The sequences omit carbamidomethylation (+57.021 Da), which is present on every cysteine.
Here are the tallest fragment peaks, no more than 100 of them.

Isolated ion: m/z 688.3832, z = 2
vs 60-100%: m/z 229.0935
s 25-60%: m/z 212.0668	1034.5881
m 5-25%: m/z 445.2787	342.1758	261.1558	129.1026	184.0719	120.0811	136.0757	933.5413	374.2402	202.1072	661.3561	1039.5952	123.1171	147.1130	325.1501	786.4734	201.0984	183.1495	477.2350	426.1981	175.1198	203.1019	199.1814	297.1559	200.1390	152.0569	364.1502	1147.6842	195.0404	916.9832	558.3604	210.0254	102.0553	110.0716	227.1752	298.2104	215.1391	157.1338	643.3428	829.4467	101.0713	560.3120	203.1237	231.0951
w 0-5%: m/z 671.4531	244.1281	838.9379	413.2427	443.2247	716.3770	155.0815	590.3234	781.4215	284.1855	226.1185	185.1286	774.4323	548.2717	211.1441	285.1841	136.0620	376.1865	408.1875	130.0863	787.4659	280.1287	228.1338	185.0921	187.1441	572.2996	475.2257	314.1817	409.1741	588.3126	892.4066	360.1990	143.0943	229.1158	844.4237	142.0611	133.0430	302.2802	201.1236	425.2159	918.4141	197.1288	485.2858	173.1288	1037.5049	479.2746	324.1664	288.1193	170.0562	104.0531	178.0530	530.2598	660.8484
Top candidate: NNITFDLIAINK
Estimated probability: 99%
Mods: none
Elemental formula: C62H102N16O19
Calculated mass: 1374.7507 Da
Matched intensity: 58%
Cleavages seen: 9 of 11
Measured neutral mass: 1374.752 Da
Order taken from the database: D6-L7
Ions assigned:
y1 +K	147.1130
y2 +N	261.1558
y3 +I	374.2402
y4 +A	445.2787
y5 +I	558.3604
y7 +DL	786.4734
y8 +F	933.5413
y9 +T	1034.5881
b2 +NN	229.0935
b3 +I	342.1758
b4 +T	443.2247
y1-18	129.1026
y1-17	130.0863
y2-17	244.1281
b2-17	212.0668
b3-18	324.1664
b3-17	325.1501
b4-18	425.2159
b4-17	426.1981
a2	201.0984
a3	314.1817
IA-28 internal	157.1338
IA internal	185.1286
IT-28 internal	187.1441
IT-18 internal	197.1288
LI-28 internal	199.1814
NI-28 internal	200.1390
IT internal	215.1391
LI internal	227.1752
NI internal	228.1338
LIA internal	298.2104
TFD internal	364.1502
FDL internal	376.1865
DLIA internal	413.2427
ITFD internal	477.2350
immonium F	120.0811

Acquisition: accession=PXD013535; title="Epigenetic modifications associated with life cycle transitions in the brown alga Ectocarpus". Origin (species): Ectocarpus siliculosus. Sample conditions: strain: Ec32; material: histones from isolated nuclei; extract: acid-extracted histones, SDS-PAGE gel band, protease digest. Digestion was done with trypsin. The instrument was Q Exactive HF-X, and the fragmentation method was HCD.